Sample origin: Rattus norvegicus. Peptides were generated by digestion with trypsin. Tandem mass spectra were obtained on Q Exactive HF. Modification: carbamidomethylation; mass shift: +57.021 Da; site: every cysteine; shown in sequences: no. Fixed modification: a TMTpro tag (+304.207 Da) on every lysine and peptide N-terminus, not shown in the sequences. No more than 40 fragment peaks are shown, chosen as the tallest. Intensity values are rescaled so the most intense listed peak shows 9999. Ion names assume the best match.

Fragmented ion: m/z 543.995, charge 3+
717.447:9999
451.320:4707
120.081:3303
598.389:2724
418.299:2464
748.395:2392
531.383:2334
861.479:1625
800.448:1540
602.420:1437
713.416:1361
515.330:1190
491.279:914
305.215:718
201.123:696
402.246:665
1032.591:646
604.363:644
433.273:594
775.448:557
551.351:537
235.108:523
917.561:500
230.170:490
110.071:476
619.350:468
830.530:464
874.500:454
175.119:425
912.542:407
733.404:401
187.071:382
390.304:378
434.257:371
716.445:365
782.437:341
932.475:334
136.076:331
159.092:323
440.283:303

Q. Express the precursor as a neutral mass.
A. Evaluating 3 × (m/z − 1.00728) gives 1628.963 Da.

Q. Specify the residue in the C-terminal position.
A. Lysine (K)

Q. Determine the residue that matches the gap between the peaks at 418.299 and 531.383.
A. Taking the difference yields 113.084, in agreement with leucine or isoleucine (L/I), residue mass 113.084.

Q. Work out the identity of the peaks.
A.
451.320,y1
598.389,y2
713.416,y3
800.448,y4
418.299,b1
531.383,b2
602.420,b3
717.447,b4
830.530,b5
917.561,b6
1032.591,b7
782.437,y4-H2O
390.304,a1
187.071,internal AD
201.123,internal IS
120.081,immonium F
305.215,tag ion

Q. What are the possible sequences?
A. LIADISDFK
Confidence in the match: firm